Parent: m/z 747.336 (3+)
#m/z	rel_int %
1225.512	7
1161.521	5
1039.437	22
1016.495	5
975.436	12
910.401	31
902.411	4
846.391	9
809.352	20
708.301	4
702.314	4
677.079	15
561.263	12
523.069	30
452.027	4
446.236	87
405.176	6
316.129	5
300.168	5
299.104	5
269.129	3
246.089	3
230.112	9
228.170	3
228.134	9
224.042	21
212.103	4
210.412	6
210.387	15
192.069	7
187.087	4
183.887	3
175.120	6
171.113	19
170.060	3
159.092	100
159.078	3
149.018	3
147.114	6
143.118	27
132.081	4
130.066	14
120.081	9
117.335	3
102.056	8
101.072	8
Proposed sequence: GLGEMNATQLWETTM[+15.9949]DPSSR
How sure: high
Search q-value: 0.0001
From protein: DNA gyrase subunit B (gyrB, P05652)
Measured neutral mass: 2238.986 Da
Order taken from the database: G1-L2, E4-Q9, P17-S19
Ion assignments:
175.120  y1 +R
446.236  y4 +PSS
561.263  y5 +D
708.301  y6 +M[+15.9949]
809.352  y7 +T
405.176  y7++
910.401  y8 +T
1039.437  y9 +E
1225.512  y10 +W
171.113  b2 +GL
228.134  b3 +G
902.411  b9
846.391  y8-CH4SO
975.436  y9-CH4SO
1161.521  y10-CH4SO
143.118  a2
212.103  internal TQ-H2O
230.112  internal TQ
246.089  internal MN
300.168  internal LW
316.129  internal WE
101.072  imm(Q)
102.056  imm(E)
159.092  imm(W)

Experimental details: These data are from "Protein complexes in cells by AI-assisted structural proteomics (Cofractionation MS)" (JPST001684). Sampled organism(s): Bacillus subtilis subsp. subtilis str. 168. Sample details: strain: 168. Proteins were digested with trypsin. Spectra were acquired on Q Exactive.